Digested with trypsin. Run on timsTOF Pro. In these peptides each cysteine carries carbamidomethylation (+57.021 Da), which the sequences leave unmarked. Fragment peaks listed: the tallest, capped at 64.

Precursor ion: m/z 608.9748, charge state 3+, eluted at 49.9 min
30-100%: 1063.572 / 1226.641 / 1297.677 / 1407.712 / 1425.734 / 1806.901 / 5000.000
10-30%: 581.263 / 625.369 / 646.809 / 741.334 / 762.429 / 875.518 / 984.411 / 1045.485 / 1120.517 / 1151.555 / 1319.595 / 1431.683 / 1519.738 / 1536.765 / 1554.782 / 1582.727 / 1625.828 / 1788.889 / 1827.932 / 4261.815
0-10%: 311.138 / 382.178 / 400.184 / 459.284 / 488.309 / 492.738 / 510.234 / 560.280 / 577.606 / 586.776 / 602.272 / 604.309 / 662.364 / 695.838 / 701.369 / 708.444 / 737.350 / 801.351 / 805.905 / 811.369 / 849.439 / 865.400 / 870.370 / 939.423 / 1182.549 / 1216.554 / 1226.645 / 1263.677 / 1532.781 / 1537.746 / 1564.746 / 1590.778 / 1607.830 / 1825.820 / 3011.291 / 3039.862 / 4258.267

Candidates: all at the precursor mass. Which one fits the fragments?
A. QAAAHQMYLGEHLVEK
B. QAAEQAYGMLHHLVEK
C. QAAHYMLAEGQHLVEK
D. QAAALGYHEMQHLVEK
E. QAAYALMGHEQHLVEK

B

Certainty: near certain
Explained peaks: {"b4-H2O": 382.178, "b4": 400.184, "y4": 488.309, "b5-H2O": 510.234, "y5": 625.369, "y6": 762.429, "b8-H2O": 801.351, "y7": 875.518, "b10-H2O": 1045.485, "y9": 1063.572, "b11-H2O": 1182.549, "y10": 1226.641, "y11": 1297.677, "b12-H2O": 1319.595, "y12-H2O": 1407.712, "y12": 1425.734, "y13-H2O": 1536.765, "y13-NH3": 1537.746, "y13": 1554.782, "y14": 1625.828}